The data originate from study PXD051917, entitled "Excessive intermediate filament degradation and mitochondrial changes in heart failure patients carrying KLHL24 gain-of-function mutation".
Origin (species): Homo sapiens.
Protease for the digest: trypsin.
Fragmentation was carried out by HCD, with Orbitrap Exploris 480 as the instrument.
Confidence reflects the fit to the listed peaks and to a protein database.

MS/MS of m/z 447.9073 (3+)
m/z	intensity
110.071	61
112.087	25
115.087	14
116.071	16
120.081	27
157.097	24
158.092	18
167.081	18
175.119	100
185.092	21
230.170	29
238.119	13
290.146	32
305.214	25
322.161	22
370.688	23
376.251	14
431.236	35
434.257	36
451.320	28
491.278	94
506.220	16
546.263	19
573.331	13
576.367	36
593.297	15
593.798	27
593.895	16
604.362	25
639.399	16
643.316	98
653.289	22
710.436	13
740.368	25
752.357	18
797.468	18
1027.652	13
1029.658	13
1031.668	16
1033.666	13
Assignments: {"175.12": "y1 +R", "290.15": "y2 +D", "506.22": "y4 +SE", "653.29": "y5 +F", "752.36": "y6 +V", "434.26": "b1 +[+304.2071]-E", "158.09": "y1-NH3", "573.33": "b2-NH3", "112.09": "immonium R-NH3", "120.08": "immonium F", "305.21": "intact tag"}
Candidate: [+304.2071]-ERVFSEDR (99%)
Mods: a TMTpro tag on the N-terminus
Theoretical neutral mass: 1340.7009 Da
Bonds covered: 6 of 7
Measured neutral mass: 1340.700 Da
Order taken from the database: S5-E6
Probably mixed in: [+304.2071]-EGIPPDQQR (3+), giving y3 431.24, b2 491.28, y4 546.26, b3 604.36, y5 643.32, y6 740.37